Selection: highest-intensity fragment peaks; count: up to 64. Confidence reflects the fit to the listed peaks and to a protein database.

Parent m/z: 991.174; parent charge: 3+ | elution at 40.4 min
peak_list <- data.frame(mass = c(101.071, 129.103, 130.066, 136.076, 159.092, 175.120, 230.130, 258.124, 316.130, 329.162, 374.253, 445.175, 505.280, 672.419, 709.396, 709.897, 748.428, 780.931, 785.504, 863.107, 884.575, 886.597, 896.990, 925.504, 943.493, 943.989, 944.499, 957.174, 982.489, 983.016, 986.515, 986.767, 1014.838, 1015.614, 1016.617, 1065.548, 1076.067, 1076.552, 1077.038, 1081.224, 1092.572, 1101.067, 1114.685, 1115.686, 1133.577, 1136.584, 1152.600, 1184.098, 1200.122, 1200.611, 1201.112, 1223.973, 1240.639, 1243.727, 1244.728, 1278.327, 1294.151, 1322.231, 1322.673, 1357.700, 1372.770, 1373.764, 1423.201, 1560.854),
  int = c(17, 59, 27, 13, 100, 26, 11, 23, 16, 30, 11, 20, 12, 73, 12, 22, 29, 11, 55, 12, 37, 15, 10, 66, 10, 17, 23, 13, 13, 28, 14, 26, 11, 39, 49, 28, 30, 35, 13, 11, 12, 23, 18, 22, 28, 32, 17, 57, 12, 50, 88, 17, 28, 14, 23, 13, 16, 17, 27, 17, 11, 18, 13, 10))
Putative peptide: WAAYLTDWDGPAEPERPAGYVGILAPR 0.90
Mods: none
Elemental formula: C138H199N35O39
Theoretical neutral mass: 2970.4664 Da
Intensity explained: 30%
Cleavages seen: 11 of 26
Protein: Nitroreductase family protein (DVU_1617, Q72BL8)
Residues: 66-92
Organism: Nitratidesulfovibrio vulgaris
Precursor neutral mass: 2970.500 Da
Order taken from the database: W1-A2, P11-E13, P14-P26
Fragment annotation: 175.120 y1, 748.428 y14(2+), 896.990 y17(2+), 925.504 y18(2+), 983.016 y19(2+), 1076.067 y20(2+), 1133.577 y21(2+), 1184.098 y22(2+), 1240.639 y23(2+), 1357.700 y25(2+), 258.124 b2, 329.162 b3, 230.130 a2, 136.076 imm(Y), 159.092 imm(W)
Probably co-isolated: KYNVTLSLGDGLRPGAGADAGDAAQWEEVMVLGQLAKR (4+), giving 374.253 y3, 505.280 b4, 672.419 y6, 785.504 y7, 884.575 y8, 1015.614 y9, 1114.685 y10, 1243.727 y11, 1372.770 y12

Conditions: The study's record names Nitratidesulfovibrio vulgaris str. Hildenborough and Methanococcus maripaludis S2. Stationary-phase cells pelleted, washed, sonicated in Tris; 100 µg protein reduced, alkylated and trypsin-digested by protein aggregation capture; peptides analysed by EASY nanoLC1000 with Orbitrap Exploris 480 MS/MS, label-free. Enzyme: trypsin. MS/MS on Orbitrap Exploris 480, fragmentation by HCD.